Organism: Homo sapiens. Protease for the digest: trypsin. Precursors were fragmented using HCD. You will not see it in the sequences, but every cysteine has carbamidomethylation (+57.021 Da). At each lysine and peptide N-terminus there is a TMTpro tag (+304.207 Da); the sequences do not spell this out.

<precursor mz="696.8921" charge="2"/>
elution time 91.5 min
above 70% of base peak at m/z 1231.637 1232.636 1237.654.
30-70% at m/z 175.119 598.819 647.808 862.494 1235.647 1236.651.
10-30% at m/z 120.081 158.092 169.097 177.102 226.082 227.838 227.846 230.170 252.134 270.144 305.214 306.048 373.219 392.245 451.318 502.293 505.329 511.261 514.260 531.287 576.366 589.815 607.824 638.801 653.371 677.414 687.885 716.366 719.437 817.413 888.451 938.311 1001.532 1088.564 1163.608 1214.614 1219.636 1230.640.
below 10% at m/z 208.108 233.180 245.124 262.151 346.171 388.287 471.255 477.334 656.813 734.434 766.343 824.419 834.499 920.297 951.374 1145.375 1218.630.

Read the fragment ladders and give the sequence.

The precursor has m/z 696.8921 and charge 2+, which gives a neutral mass of 1391.770 Da.

y series, C-terminal residue first, counted from water plus a proton (19.018):
y1 175.119: +156.101 = R
y2 262.151: +87.032 = S
y ion 531.287: +269.136 = a gap of unknown composition
y ion 716.366: +185.079 = a gap consistent with A + N, or G + Q
y ion 817.413: +101.047 = T
y ion 888.451: +71.038 = A
y ion 1001.532: +113.081 = L/I
How far from the last y ion to MH+? 391.24 = S with the terminal +304.21

b ions, from the N-terminus, starting at a proton (1.007):
b1 392.245: +391.238 = S with the terminal +304.21
b2 505.329: +113.084 = L/I
b3 576.366: +71.037 = A
b4 677.414: +101.048 = T
b5 734.434: +57.020 = G
b6 862.494: +128.060 = Q

From these steps alone: SLATGQ<gap 269.136>SR. Any L could be I.

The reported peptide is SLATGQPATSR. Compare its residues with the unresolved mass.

The gap of 269.136 is PAT, calculated 269.138.
The whole peptide comes to 1391.769 Da, against 1391.770 measured.

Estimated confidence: 99%
Identified fragments: 175.119 (y1) | 262.151 (y2) | 531.287 (y5) | 716.366 (y7) | 817.413 (y8) | 888.451 (y9) | 1001.532 (y10) | 392.245 (b1) | 505.329 (b2) | 576.366 (b3) | 677.414 (b4) | 734.434 (b5) | 862.494 (b6) | 158.092 (y1-NH3) | 245.124 (y2-NH3) | 346.171 (y3-NH3) | 514.260 (y5-NH3) | 477.334 (a2) | 834.499 (a6) | 687.885 (p-H2O++) | 252.134 (int PAT-H2O) | 270.144 (int PAT) | 305.214 (intact tag)